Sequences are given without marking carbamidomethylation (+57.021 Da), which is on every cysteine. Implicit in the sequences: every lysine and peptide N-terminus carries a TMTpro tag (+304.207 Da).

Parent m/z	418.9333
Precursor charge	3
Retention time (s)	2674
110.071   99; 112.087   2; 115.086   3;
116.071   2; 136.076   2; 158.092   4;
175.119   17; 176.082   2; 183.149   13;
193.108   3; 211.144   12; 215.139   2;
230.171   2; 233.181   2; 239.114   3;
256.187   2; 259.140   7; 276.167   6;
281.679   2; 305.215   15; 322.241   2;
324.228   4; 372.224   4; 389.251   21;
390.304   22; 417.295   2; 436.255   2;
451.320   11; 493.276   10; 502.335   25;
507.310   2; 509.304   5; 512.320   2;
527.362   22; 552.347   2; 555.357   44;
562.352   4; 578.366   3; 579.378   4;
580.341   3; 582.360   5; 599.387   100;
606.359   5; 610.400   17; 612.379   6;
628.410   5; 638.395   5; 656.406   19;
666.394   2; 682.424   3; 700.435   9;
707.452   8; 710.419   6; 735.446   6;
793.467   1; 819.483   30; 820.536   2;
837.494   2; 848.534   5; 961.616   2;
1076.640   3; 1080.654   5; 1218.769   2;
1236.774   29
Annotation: 110.071 imm(H) | 112.087 imm(R-NH3) | 158.092 y1-NH3 | 175.119 y1 | 183.149 internal-PL-CO | 211.144 internal-PL | 215.139 internal-LT | 239.114 internal-HT | 259.140 y2-NH3 | 276.167 y2 | 305.215 cleaved tag | 324.228 internal-PLL | 372.224 y3-NH3 | 389.251 y3 | 390.304 a1 | 502.335 y4 | 527.362 a2 | 555.357 b2 | 582.360 y5-NH3 | 599.387 y5 | 628.410 a3 | 638.395 b3-H2O | 656.406 b3 | 682.424 y6-H2O | 700.435 y6 | 735.446 b4-H2O | 819.483 y7-H2O | 837.494 y7 | 848.534 b5-H2O | 961.616 b6-H2O
What it could be:
1. LHTPLLTR [0.99]
Modified residues: only the fixed ones
Molecular formula: C51[13C]7H100N14[15N]2O14
Mass error: +0.0 ppm
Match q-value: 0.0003
Protein: Neuropilin-2 (Nrp2, O35276)
Precursor neutral mass: 1253.778 Da
Residues whose order the peaks leave open: none

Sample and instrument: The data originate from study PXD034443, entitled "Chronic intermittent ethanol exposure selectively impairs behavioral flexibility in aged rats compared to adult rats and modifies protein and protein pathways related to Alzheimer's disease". Biological source: Rattus norvegicus. The sample: material: hippocampus; time: aged (70 weeks old at start); tmt mix: ethanol gavage and water gavage rats; fraction: 15. Enzymatic digestion was performed using trypsin. The peptides were measured on Q Exactive HF.